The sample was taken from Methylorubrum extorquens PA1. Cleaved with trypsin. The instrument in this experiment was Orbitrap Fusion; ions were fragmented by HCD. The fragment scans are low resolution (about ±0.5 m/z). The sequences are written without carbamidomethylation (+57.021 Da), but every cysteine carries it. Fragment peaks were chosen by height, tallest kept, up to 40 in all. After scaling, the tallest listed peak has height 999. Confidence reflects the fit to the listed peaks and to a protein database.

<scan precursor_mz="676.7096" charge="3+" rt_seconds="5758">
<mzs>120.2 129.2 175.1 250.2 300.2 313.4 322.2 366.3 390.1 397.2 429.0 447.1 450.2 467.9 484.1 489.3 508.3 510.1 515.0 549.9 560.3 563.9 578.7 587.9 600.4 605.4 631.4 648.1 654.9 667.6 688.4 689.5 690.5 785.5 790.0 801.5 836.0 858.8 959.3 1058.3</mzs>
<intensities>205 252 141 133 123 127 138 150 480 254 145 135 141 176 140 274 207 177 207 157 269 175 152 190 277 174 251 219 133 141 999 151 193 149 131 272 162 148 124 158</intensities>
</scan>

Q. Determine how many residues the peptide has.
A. Residue count: 20.

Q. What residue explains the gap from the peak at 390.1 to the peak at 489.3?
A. gap=99.2; residue=valine (V); residue mass=99.1

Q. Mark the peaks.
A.
175.1	y1
390.1	y4
489.3	y5
560.3	y6
688.4	y8
801.5	y9
605.4	b11-H2O++
631.4	b5 or y7
690.5	b13-H2O++ or y15-H2O++
689.5	y8 M+1

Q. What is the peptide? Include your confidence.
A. FKELIEPLADALGAAVGASR - near certain, 99%

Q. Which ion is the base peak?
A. Ion y8 is the peak at m/z 688.4: the last 8 residues (GAAVGASR), charge 1+.